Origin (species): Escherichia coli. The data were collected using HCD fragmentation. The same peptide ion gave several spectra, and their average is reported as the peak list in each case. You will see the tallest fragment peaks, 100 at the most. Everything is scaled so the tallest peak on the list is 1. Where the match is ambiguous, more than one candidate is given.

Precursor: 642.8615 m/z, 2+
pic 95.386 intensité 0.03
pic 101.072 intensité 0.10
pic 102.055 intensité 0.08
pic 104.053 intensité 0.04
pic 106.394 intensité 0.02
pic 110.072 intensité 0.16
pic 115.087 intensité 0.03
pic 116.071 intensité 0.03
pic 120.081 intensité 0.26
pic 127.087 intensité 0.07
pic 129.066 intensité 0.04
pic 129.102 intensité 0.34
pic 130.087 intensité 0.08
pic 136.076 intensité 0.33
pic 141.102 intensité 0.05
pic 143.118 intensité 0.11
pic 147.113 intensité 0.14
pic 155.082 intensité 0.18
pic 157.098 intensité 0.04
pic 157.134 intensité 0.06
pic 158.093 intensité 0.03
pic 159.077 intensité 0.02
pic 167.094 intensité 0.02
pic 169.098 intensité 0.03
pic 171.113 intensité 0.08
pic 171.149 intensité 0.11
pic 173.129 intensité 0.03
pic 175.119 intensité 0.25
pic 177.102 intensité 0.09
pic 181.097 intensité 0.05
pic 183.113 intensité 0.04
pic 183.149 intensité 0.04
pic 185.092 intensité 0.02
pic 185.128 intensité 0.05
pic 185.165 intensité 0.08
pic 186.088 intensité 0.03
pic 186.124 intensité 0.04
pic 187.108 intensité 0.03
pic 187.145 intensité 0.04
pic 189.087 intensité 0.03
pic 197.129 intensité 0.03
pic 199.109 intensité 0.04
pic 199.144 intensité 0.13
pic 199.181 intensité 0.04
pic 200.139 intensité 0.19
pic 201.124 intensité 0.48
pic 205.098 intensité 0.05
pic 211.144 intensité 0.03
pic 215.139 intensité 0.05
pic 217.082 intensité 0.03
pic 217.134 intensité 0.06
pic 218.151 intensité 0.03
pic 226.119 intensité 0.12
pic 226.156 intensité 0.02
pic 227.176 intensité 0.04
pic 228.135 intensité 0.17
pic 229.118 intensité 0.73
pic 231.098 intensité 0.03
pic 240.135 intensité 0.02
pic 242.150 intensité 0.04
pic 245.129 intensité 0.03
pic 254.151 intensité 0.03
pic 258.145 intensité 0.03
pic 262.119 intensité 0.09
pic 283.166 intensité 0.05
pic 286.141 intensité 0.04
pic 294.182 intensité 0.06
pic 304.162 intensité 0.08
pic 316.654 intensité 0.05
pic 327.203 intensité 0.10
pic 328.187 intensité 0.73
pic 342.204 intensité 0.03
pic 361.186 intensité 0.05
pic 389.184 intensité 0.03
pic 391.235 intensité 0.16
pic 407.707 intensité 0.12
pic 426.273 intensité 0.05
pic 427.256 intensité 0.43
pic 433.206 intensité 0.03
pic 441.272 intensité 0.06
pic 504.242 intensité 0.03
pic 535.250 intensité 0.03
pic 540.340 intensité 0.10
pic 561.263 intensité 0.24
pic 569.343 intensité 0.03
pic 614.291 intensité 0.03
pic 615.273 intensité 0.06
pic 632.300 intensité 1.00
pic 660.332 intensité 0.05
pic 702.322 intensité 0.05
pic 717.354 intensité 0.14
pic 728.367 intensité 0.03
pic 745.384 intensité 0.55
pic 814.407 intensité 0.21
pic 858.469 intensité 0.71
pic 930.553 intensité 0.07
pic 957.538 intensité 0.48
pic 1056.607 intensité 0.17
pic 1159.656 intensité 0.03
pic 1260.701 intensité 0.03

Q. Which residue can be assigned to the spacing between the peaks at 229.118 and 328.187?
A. Here the gap is 99.069, a match for valine (V) with its residue mass of 99.068.

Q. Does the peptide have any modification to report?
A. Yes, deamidation on N1.

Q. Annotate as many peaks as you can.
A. 175.119 y1+ +R, 304.162 y2+ +E, 361.186 y3+ +G, 535.250 y5+ +SS, 632.300 y6+ +P, 316.654 y6++, 745.384 y7+ +L, 858.469 y8+ +I, 957.538 y9+ +V, 1056.607 y10+ +V, 229.118 b2+ +N[Deamidated]I, 328.187 b3+ +V, 427.256 b4+ +V, 540.340 b5+ +I, 158.093 y1-NH3+, 614.291 y6-H2O+, 615.273 y6-NH3+, 201.124 a2+, 157.098 PS-CO internal, 171.149 VV-CO internal, 183.149 LP-CO internal, 185.092 PS internal, 199.144 VV internal, 199.181 IL-CO internal, 211.144 LP internal, 227.176 IL internal, 102.055 imm E

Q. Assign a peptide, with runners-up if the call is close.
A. N[Deamidated]IVVILPSSGER (prob. 0.99)

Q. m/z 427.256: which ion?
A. The annotation at m/z 427.256 is b4+, which stands for the first 4 residues (NIVV), charge 1+.

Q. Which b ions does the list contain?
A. b2, b3, b4 and b5.

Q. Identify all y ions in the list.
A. y1, y2, y3, y5, y6, y7, y8, y9 and y10.